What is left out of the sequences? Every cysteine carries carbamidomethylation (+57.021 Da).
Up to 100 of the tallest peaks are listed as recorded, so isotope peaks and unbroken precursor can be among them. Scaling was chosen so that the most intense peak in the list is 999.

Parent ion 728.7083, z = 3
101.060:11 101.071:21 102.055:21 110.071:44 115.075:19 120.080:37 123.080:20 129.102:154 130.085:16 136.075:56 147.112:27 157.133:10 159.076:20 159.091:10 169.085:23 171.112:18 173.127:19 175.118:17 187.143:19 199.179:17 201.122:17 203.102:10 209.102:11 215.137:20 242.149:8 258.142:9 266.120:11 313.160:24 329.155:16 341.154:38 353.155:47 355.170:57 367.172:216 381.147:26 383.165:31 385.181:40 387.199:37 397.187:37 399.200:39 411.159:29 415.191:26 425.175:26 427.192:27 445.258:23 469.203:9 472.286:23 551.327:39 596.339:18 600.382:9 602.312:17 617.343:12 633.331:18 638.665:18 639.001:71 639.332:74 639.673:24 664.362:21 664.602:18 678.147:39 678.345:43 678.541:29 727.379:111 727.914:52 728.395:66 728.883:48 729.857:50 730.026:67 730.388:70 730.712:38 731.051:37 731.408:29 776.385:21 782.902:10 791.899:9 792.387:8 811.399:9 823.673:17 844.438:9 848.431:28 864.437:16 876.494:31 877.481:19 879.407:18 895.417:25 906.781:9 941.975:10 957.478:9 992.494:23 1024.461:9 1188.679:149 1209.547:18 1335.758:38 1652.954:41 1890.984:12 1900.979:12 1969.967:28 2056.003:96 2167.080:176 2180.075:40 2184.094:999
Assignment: KSSGEIVYCGQVFEKSPLR, strong, 90%
Modifications: only the fixed ones | Theoretical neutral mass: 2183.1045 Da | Matched intensity: 32% | Cleavages seen: 9 of 18 | Neutral mass: 2183.103 Da
Ions assigned:
175.118 → y1
472.286 → y4
600.382 → y5
876.494 → y7
791.899 → y13(2+)
2056.003 → y18
602.312 → b6
864.437 → b8
1024.461 → b9
1209.547 → b11
782.902 → y13-18(2+)
2184.094 → precursor
101.071 → immonium Q
102.055 → immonium E
120.080 → immonium F
136.075 → immonium Y

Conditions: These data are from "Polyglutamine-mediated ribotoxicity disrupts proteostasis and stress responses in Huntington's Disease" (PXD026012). Species listed for the study: Homo sapiens and Mus musculus. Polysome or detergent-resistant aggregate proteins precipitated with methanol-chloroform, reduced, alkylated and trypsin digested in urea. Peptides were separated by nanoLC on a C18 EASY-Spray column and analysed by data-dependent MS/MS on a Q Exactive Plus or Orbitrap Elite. The sample: method: HCD, Orbitrap MS/MS peak list (MaxQuant). Proteins were subjected to digestion with trypsin. Fragment peaks have been charge-reduced to 1+ wherever their charge could be determined.